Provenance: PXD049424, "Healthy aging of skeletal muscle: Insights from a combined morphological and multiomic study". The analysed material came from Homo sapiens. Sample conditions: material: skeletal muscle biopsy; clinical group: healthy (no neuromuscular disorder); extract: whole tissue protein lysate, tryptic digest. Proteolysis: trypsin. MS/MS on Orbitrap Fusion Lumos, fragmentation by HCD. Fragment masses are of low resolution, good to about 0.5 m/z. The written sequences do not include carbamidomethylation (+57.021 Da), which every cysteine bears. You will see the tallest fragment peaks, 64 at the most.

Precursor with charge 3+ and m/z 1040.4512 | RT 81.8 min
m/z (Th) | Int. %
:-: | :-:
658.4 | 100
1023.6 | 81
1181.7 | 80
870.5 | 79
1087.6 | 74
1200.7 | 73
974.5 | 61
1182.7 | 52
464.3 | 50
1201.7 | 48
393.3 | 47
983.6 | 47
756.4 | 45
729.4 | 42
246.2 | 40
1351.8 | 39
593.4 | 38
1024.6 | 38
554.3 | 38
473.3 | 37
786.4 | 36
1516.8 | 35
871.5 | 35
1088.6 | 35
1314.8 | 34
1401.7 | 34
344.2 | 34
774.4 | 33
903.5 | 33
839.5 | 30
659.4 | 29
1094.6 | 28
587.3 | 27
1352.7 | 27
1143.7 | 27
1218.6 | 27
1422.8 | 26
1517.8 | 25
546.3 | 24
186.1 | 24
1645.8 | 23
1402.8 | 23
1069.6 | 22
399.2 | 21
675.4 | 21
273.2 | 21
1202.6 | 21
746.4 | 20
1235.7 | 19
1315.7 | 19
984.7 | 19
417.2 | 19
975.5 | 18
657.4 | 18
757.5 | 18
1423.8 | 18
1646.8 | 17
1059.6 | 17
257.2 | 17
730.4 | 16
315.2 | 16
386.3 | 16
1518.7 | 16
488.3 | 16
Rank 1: MK(fo)EEEVEALMAGQEDSNGCINYEAFVK
How sure: 70%
Alternatives: (fo)-MKEEEVEALMAGQEDSNGCINYEAFVK, probability 10%
Localization is not certain.
From protein: Myosin light chain 1/3, skeletal muscle isoform (MYL1, P05976)
Location: 163-189
Precursor neutral mass: 3118.332 Da
Identified fragments for the leading candidate:
mz,ion
246.2,y2
393.3,y3
399.2,b3-H2O
417.2,b3
464.3,y4
546.3,b4
593.4,y5
657.4,b5-H2O
675.4,b5
746.4,a6
756.4,y6
757.5,y6 M+1
774.4,b6
870.5,y7
871.5,y7 M+1
903.5,b7 or b16^2
974.5,b8
975.5,b8 M+1
983.6,y8
984.7,y8 M+1
1059.6,a9
1069.6,b9-H2O
1087.6,b9
1088.6,b9 M+1
1143.7,y9
1200.7,y10
1201.7,y10 M+1
1218.6,b10
1314.8,y11
1315.7,y11 M+1
1401.7,y12
1402.8,y12 M+1
1516.8,y13
1517.8,y13 M+1
1645.8,y14
1646.8,y14 M+1